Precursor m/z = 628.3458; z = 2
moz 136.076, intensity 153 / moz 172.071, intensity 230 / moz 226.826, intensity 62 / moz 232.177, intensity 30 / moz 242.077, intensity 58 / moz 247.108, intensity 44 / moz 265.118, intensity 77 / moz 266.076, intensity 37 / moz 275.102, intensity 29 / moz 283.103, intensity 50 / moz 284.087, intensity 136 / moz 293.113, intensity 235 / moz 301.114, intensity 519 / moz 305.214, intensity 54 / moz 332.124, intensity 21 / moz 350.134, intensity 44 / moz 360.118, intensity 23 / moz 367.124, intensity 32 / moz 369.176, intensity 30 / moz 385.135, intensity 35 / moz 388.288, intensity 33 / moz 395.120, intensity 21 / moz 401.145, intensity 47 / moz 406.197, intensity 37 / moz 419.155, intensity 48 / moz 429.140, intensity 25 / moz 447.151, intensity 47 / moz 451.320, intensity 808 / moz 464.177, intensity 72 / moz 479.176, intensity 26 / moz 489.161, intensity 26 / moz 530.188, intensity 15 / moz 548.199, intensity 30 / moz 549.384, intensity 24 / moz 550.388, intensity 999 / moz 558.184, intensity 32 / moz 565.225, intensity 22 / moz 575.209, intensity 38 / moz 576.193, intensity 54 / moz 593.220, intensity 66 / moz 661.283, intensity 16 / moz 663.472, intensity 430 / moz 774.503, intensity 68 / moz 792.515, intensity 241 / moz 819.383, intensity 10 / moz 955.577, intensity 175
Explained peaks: 136.076 = imm. Y, 172.071 = b2, 265.118 = internal-EY-CO, 275.102 = internal-EY-H2O, 283.103 = b3-H2O, 284.087 = b3-NH3, 293.113 = internal-EY, 301.114 = b3, 305.214 = whole tag, 332.124 = internal-GEY-H2O, 350.134 = internal-GEY, 406.197 = internal-YEI, 447.151 = b4-NH3, 451.320 = y1, 464.177 = b4, 479.176 = internal-GEYE, 550.388 = y2, 565.225 = a5, 575.209 = b5-H2O, 576.193 = b5-NH3, 593.220 = b5, 663.472 = y3, 774.503 = y4-H2O, 792.515 = y4, 955.577 = y5
Proposed peptides:
- NGEYEIVK[+304.2071], probability 99%
PTMs: a TMTpro tag on K8 | Formula: C50[13C]7H91N11[15N]2O18 | Theoretical neutral mass: 1254.6781 Da | Precursor mass error: -0.8 ppm | Explained intensity: 87% | Bonds covered: 6 of 7 | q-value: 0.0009 | Protein match: Malate dehydrogenase (mdh, P61973) | Residues: 298-305 | Taxon: Bdellovibrio bacteriovorus | Residues the ladder does not order: N1-G2

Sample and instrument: The digest was prepared with trypsin. Note that the instrument was Orbitrap Fusion Lumos.